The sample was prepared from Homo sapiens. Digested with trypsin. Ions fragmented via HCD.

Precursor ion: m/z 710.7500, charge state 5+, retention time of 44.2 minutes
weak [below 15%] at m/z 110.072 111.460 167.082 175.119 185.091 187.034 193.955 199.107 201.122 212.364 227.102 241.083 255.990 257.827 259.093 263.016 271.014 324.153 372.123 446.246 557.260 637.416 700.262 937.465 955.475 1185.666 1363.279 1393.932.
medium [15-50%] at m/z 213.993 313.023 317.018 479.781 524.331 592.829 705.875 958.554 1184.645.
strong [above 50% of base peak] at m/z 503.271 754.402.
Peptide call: EMEEQAVTPQKEELETVAPPEPEPSHIHVLR (prob. 60%)
Ions assigned: 175.12 is y1; 524.33 is y4; 637.42 is y5; 958.55 is y8; 479.78 is y8^2+; 1184.65 is y10; 592.83 is y10^2+; 705.88 is y12^2+; 754.40 is y13^2+; 503.27 is y13^3+; 372.12 is b3-H2O; 700.26 is b6-H2O; 167.08 is int(PS-H2O); 185.09 is int(PS); 199.11 is int(TP); 201.12 is int(VT); 227.10 is int(PE); 241.08 is int(EE-H2O); 259.09 is int(EE); 324.15 is int(PPE); 110.07 is imm(H)